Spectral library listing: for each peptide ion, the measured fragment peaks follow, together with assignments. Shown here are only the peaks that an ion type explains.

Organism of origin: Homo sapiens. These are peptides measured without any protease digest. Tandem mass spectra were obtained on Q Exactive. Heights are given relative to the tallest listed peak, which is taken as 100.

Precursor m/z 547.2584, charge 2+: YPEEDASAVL
132.102   81 "y1"
136.076   46 "Imm-Y"
231.171   24 "y2"
261.124   8 "b2"
356.146   48 "int(PEE)"
471.172   73 "int(PEED)"
519.208   9 "b4"
542.209   45 "int(PEEDA)"
616.224   10 "b5-H2O"
629.240   10 "int(PEEDAS)"
634.239   17 "b5"
677.275   10 "a6"
705.274   14 "b6"
774.294   100 "b7-H2O"
792.300   29 "b7"
845.331   49 "b8-H2O"
863.339   56 "b8"
How sure: very strong

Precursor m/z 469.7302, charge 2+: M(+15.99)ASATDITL
132.102   59 "y1"
155.082   9 "b2-CH4SO"
159.077   10 "int(AS)"
191.085   18 "a2"
201.124   5 "int(DI-CO)"
215.139   21 "y2-H2O"
219.079   35 "b2"
229.117   5 "int(DI)"
233.149   95 "y2"
288.102   6 "b3-H2O"
306.112   13 "b3"
330.164   5 "int(TDI)"
359.137   14 "b4-H2O"
375.150   12 "int(SATD)"
377.148   14 "b4"
460.184   16 "b5-H2O"
478.197   9 "b5"
529.225   11 "b6-CH4SO"
575.213   29 "b6-H2O"
593.222   100 "b6"
642.312   12 "b7-CH4SO"
688.295   16 "b7-H2O"
How sure: very strong

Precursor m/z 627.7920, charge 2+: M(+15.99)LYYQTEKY
136.076   25 "Imm-Y"
182.081   9 "y1"
197.129   9 "b2-CH4SO"
212.103   5 "int(QT-H2O)"
230.116   3 "int(QT)"
233.132   100 "a2"
261.126   39 "b2"
292.128   6 "int(YQ)"
310.177   28 "y2"
359.191   4 "int(TEK)"
424.189   28 "b3"
439.220   9 "y3"
455.194   8 "int(YYQ)"
522.219   5 "int(YQTE)"
540.265   23 "y4"
556.243   6 "int(YYQT)"
650.318   9 "y5-H2O"
651.304   21 "y5-NH3"
668.326   9 "y5"
813.375   7 "y6-H2O"
831.384   55 "y6"
976.450   7 "y7-H2O"
994.453   86 "y7"
1107.532   11 "y8"
How sure: very strong

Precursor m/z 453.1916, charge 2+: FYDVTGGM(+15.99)
136.076   77 "Imm-Y"
159.076   40 "y2-CH4SO"
166.053   94 "y1"
187.108   11 "int(DV-CO)"
201.124   4 "int(VT)"
205.065   3 "y2-H2O"
215.102   8 "int(DV)"
223.075   59 "y2"
262.086   3 "y3-H2O"
279.097   10 "int(YD)"
280.096   43 "y3"
283.144   100 "a2"
298.138   9 "int(DVT-H2O)"
311.139   19 "b2"
316.150   8 "int(DVT)"
363.131   5 "y4-H2O"
378.168   4 "int(YDV)"
381.144   50 "y4"
416.216   5 "y5-CH4SO"
426.166   66 "b3"
479.216   4 "int(YDVT)"
531.241   18 "y6-CH4SO"
577.235   3 "y6-H2O"
694.300   11 "y7-CH4SO"
722.312   2 "b7-H2O"
How sure: very strong

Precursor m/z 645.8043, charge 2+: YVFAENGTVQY
120.079   21 "Imm-F"
136.076   98 "Imm-Y"
182.081   86 "y1"
201.124   7 "int(TV)"
219.113   8 "int(FA)"
228.134   27 "int(VQ)"
235.144   96 "a2"
263.139   61 "b2"
292.129   100 "y2-H2O"
293.112   86 "y2-NH3"
310.140   37 "y2"
348.157   13 "int(FAE)"
392.181   7 "y3-NH3"
410.207   26 "b3"
447.222   6 "int(VFAE)"
462.198   7 "int(FAEN)"
481.243   13 "b4"
582.292   6 "a5"
610.285   27 "b5"
707.306   6 "b6-NH3"
724.330   9 "b6"
764.323   8 "b7-NH3"
781.353   13 "b7"
864.390   62 "b8-H2O"
882.395   21 "b8"
963.448   18 "b9-H2O"
How sure: very strong